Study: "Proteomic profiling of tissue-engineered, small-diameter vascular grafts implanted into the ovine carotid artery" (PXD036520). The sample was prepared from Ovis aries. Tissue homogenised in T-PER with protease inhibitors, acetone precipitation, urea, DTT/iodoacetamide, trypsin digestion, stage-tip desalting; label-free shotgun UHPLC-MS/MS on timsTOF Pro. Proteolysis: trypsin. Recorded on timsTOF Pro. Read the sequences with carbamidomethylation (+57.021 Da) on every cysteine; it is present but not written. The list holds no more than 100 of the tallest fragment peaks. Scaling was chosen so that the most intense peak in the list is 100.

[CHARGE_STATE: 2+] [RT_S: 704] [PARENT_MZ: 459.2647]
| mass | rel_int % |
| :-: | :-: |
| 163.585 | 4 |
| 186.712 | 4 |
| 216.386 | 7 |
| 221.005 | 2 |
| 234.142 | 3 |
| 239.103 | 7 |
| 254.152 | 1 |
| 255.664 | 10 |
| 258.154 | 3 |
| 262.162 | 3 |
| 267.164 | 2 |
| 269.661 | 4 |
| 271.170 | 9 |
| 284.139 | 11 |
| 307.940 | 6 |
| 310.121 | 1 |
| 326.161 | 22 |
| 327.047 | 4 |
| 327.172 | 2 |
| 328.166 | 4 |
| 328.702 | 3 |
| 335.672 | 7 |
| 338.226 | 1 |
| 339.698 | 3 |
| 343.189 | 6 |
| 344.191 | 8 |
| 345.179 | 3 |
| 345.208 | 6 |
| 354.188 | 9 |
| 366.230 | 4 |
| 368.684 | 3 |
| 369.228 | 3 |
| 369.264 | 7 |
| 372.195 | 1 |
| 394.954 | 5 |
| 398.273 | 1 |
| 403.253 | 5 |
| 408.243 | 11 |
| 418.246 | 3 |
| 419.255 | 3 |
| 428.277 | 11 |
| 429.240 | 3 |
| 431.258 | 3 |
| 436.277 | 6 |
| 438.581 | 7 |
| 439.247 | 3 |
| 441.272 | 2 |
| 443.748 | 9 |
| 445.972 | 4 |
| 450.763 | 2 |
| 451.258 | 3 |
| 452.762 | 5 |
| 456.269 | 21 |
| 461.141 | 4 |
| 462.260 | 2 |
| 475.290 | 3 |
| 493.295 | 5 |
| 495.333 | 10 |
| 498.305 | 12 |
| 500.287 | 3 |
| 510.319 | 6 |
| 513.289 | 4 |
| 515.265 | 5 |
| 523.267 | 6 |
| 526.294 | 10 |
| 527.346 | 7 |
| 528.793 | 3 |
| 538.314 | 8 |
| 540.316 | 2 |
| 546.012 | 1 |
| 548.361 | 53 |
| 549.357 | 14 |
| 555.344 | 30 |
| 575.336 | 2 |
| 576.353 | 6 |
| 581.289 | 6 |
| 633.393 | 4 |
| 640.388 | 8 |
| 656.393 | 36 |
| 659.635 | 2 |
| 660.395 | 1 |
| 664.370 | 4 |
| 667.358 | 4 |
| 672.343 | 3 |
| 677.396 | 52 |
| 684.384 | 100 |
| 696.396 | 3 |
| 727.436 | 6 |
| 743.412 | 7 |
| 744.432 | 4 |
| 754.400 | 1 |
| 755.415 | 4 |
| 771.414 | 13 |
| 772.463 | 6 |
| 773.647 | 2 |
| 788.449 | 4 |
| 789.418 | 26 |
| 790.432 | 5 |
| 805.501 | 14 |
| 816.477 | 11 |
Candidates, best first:
#1 WRLVESK (very high)
Modifications: none; Molecular formula: C42H68N12O11; Explained intensity: 37%; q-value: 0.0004; Neutral mass: 916.515 Da; Order taken from the database: none
Peak labels: {"y2": 234.142, "b4-NH3²⁺": 269.661, "b2-NH3": 326.161, "b2": 343.189, "y3-H2O": 345.179, "y6²⁺": 366.230, "internal RLV": 369.264, "a3": 428.277, "b3-NH3": 439.247, "b3": 456.269, "y4": 462.260, "internal RLVE": 498.305, "a4": 527.346, "b4-NH3": 538.314, "b4": 555.344, "y5": 575.336, "a5": 656.393, "b5-NH3": 667.358, "b5": 684.384, "b6-NH3": 754.400, "b6": 771.414}